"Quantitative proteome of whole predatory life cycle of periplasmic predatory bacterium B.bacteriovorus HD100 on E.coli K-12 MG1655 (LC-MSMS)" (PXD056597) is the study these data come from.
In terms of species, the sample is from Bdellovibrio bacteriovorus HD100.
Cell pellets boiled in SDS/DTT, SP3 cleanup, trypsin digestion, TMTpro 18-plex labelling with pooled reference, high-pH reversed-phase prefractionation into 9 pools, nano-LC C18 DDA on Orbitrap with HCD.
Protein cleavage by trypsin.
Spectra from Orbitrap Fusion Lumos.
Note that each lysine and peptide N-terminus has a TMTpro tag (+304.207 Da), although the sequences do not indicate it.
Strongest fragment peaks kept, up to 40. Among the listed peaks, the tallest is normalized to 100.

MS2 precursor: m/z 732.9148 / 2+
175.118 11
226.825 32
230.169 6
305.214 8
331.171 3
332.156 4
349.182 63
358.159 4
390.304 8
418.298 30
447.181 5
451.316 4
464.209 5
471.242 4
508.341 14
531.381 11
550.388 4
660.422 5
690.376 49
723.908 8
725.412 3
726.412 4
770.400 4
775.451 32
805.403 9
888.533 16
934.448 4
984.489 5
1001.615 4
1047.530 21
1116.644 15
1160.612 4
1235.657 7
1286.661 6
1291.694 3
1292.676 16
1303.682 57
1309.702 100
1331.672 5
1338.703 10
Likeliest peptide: IIEDLLDSSR
Probability: 0.99
Other possibilities: nothing close
Precursor error: -0.4 ppm
Explained intensity: 53%
Backbone bonds with an ion: 8 of 9
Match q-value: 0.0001
From protein: histidine kinase (Bd2843, Q6MJD6)
Residues: 234-243
Organism: Bdellovibrio bacteriovorus
Precursor neutral mass: 1463.815 Da
Stretches of unproven order: none
Assignments:
| m/z | ion |
|---|---|
| 175.118 | y1 |
| 305.214 | intact tag |
| 331.171 | y3-H2O |
| 332.156 | y3-NH3 |
| 349.182 | y3 |
| 358.159 | internal IED |
| 390.304 | a1 |
| 418.298 | b1 |
| 447.181 | y4-NH3 |
| 464.209 | y4 |
| 471.242 | internal IEDL |
| 531.381 | b2 |
| 660.422 | b3 |
| 690.376 | y6 |
| 723.908 | parent-H2O++ |
| 775.451 | b4 |
| 805.403 | y7 |
| 888.533 | b5 |
| 934.448 | y8 |
| 1001.615 | b6 |
| 1047.530 | y9 |
| 1116.644 | b7 |